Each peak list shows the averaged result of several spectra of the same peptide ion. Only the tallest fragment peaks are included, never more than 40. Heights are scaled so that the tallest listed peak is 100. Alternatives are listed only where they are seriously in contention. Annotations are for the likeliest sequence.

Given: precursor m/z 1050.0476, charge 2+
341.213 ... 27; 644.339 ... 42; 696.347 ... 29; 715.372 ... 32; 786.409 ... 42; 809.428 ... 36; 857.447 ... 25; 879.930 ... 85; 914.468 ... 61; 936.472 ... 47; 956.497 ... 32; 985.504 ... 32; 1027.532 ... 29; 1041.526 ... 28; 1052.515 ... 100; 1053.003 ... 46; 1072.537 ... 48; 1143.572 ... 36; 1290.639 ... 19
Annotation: 644.339 = y6+, 715.372 = y7+, 786.409 = y8+, 857.447 = y9+, 914.468 = y10+, 985.504 = y11+, 1072.537 = y12+, 1143.572 = y13+, 1290.639 = y14+, 879.930 = y18++, 936.472 = y19++, 341.213 = b3+, 696.347 = b6+, 809.428 = b7+, 956.497 = b8+, 1027.532 = b9+, 1041.526 = precursor-NH3++
Proposed peptides:
  VQLPEELFASAGAAAGAQVNR (firm, 99%)
Chemical formula: C91H147N27O30 | Theoretical neutral mass: 2098.0807 Da | Bond coverage: 12 of 20 | Stretches of unproven order: V1-Q2, P4-E6, G16-R21

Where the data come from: Biological source: Zea mays. Spectra were acquired by CID fragmentation.